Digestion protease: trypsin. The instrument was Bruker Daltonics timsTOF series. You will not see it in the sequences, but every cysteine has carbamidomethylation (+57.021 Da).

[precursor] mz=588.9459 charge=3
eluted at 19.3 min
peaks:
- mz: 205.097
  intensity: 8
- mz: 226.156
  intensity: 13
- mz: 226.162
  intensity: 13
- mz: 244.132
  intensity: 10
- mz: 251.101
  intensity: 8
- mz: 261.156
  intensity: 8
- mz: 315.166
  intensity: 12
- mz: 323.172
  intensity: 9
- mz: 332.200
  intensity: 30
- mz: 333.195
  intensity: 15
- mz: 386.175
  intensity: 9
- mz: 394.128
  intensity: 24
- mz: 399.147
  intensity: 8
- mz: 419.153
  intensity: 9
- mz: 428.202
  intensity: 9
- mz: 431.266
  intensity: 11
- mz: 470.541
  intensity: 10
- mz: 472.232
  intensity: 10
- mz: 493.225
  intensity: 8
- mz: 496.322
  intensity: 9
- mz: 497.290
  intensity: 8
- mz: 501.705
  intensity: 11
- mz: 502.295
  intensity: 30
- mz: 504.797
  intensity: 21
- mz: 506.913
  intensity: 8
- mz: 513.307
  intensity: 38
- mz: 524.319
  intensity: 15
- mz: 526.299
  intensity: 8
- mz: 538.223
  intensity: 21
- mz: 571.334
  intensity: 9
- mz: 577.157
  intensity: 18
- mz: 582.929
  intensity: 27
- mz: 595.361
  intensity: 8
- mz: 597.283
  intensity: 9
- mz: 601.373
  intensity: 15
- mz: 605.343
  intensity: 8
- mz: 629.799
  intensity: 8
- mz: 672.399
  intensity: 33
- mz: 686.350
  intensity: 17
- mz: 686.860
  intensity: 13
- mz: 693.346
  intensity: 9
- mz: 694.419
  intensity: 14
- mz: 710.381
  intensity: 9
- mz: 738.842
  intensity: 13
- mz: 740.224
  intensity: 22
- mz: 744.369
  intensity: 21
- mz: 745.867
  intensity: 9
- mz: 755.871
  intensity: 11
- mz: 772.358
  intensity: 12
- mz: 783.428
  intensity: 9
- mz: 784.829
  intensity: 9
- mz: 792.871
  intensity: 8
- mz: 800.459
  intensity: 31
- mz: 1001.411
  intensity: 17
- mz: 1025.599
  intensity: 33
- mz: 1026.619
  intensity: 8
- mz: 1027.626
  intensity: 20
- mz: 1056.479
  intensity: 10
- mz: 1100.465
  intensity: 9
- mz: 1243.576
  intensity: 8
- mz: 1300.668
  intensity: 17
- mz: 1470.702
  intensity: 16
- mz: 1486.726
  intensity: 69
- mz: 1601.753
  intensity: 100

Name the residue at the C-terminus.
K, that is, lysine.

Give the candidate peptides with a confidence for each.
YDDACDPKQAVAVANK
Estimated confidence: very strong
Not ruled out: nothing close

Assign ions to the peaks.
y2 +NK 261.16
y4 +VA 431.27
y5 +A 502.30
y6 +V 601.37
y7 +A 672.40
y8 +Q 800.46
y10 +PK 1025.60
y10 2+ 513.31
y12 +CD 1300.67
y13 2+ +A 686.35
y14 +D 1486.73
y15 +D 1601.75
b3 +YDD 394.13
b6 +ACD 740.22
y2-NH3 244.13
y3-NH3 315.17
y8-NH3 783.43
y10-NH3 2+ 504.80
y15-NH3 2+ 792.87
a2 251.10
internal PK 226.16
internal PKQAV 524.32

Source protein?
Leu/Ile/Val-binding protein (livJ, P0AD98, Escherichia coli), residues 72 to 87 (not unique: other genes encoding it, 2).